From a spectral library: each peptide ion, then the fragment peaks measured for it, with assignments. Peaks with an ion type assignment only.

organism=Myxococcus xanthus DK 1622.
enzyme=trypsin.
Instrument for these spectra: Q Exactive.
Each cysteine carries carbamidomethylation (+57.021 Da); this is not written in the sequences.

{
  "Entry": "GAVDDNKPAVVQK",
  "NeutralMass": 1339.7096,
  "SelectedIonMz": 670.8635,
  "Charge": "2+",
  "peak_list": [[101.071,50,"a(2)"],[129.066,29,"b(2)"],[129.102,79,"y(1)-H2O"],[130.086,25,"y(1)-NH3"],[147.113,63,"y(1)"],[215.102,11,"int. VD"],[228.135,41,"b(3)"],[257.161,36,"y(2)-H2O"],[258.144,65,"y(2)-NH3"],[268.165,20,"int. PAV"],[275.171,36,"y(2)"],[330.130,10,"int. VDD"],[367.234,7,"int. PAVV"],[374.240,46,"y(3)"],[473.309,7,"y(4)"],[548.790,6,"y(10)-NH3²⁺"],[557.298,20,"y(10)²⁺"],[606.830,21,"y(11)²⁺"],[624.371,7,"y(6)-NH3"],[641.402,100,"y(6)"],[769.491,11,"y(7)"],[883.527,9,"y(8)"],[967.484,36,"b(10)"],[998.564,11,"y(9)"],[1066.545,26,"b(11)"],[1113.589,34,"y(10)"]]
}
Certainty: 0.99

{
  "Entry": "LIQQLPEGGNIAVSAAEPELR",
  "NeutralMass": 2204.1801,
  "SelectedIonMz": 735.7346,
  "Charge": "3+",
  "peak_list": [[159.076,5,"int. SA"],[175.119,16,"y(1)"],[199.108,5,"int. PE-CO"],[199.181,16,"a(2)"],[227.103,9,"int. PE"],[227.175,10,"b(2)"],[230.114,6,"int. SAA"],[242.150,8,"int. IQ"],[257.124,17,"int. QQ"],[288.203,21,"y(2)"],[355.234,15,"b(3)"],[370.208,11,"int. IQQ"],[455.189,27,"int. PEGGN"],[466.267,5,"b(4)-NH3"],[483.293,29,"b(4)"],[497.273,9,"y(4)-NH3"],[514.298,66,"y(4)"],[568.272,26,"int. PEGGNI"],[568.380,8,"a(5)"],[579.353,9,"b(5)-NH3"],[596.377,48,"b(5)"],[643.341,23,"y(5)"],[714.378,57,"y(6)"],[785.414,37,"y(7)"],[805.412,7,"y(16)²⁺"],[872.448,100,"y(8)"],[971.517,48,"y(9)"],[1033.529,5,"b(10)-NH3"],[1042.552,38,"y(10)"],[1050.558,34,"b(10)"],[1163.643,5,"b(11)"],[1234.682,6,"b(12)"]]
}
Certainty: 0.99

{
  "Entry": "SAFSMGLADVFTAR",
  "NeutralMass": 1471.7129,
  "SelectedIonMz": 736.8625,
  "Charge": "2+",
  "peak_list": [[104.053,7,"immonium M"],[120.081,100,"immonium F"],[131.081,13,"a(2)"],[158.092,4,"y(1)-NH3"],[159.077,16,"b(2)"],[175.119,13,"y(1)"],[191.086,4,"int. SM-CO"],[207.113,6,"int. FS-CO"],[217.098,4,"int. FS-H2O"],[219.080,2,"int. SM"],[235.107,11,"int. FS"],[246.156,2,"y(2)"],[276.102,4,"int. SMG"],[288.135,2,"b(3)-H2O"],[306.144,11,"b(3)"],[330.179,2,"y(3)-NH3"],[347.205,6,"y(3)"],[375.167,11,"b(4)-H2O"],[393.177,8,"b(4)"],[494.271,10,"y(4)"],[506.203,2,"b(5)-H2O"],[593.342,24,"y(5)"],[708.368,17,"y(6)"],[779.404,35,"y(7)"],[892.487,14,"y(8)"],[949.510,70,"y(9)"],[1080.549,24,"y(10)"],[1167.582,32,"y(11)"],[1314.641,4,"y(12)"]]
}
Certainty: 0.99